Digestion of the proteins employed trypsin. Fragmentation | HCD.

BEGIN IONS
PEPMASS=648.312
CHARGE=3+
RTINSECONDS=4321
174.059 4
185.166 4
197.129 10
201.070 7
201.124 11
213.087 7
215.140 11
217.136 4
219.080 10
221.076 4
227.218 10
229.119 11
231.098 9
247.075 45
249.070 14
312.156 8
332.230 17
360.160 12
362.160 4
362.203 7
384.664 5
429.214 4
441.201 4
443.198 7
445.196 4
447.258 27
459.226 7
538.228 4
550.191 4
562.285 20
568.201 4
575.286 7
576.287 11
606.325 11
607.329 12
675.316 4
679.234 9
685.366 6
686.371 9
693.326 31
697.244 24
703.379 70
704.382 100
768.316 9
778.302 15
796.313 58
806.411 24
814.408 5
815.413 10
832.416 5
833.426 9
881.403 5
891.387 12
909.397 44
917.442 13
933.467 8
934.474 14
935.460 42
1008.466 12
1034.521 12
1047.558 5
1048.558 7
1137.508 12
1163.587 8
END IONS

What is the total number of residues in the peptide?
It contains 17 residues.

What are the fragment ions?
m/z 201.124: internal EV-CO
m/z 219.080: internal MD-CO
m/z 229.119: internal EV
m/z 231.098: a2
m/z 247.075: internal MD
m/z 332.230: y3
m/z 360.160: internal LMD
m/z 447.258: y4
m/z 459.226: y8-H2O(2+)
m/z 550.191: b5-H2O
m/z 562.285: y5
m/z 568.201: b5
m/z 675.316: y6-H2O
m/z 679.234: b6-H2O
m/z 693.326: y6
m/z 697.244: b6
m/z 768.316: a7
m/z 778.302: b7-H2O
m/z 796.313: b7
m/z 806.411: y7
m/z 881.403: a8
m/z 891.387: b8-H2O
m/z 909.397: b8
m/z 917.442: y8-H2O
m/z 935.460: y8
m/z 1008.466: b9
m/z 1034.521: y9
m/z 1137.508: b10

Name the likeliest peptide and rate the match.
#1 EEHGDEVLVELMDN[+0.9840]GKK [very likely, 85%]

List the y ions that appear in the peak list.
y3, y4, y5, y6, y7, y8 and y9.

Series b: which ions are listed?
b5, b6, b7, b8, b9 and b10.

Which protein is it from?
Myosin-11a isoform X1 (myh11a, A0A8M9QFE6), residues 51 to 67.